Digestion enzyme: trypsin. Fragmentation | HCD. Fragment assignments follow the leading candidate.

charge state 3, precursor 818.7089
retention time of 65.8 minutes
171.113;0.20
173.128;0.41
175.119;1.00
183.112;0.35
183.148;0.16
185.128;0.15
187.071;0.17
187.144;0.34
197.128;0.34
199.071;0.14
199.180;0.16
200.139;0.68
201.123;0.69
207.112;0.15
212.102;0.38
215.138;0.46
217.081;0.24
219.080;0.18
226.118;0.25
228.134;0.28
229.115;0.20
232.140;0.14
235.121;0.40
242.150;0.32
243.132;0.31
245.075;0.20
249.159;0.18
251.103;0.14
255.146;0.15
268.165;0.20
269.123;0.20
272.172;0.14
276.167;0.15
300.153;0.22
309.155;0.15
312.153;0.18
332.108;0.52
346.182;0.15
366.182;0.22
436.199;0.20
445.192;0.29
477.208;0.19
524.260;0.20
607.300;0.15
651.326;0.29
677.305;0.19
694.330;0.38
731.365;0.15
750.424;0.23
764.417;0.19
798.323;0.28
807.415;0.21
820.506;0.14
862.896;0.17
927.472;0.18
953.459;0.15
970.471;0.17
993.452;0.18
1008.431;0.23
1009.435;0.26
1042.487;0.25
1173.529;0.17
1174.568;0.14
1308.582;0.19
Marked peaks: none
Suggested sequence: unassigned
Measured neutral mass: 2453.105 Da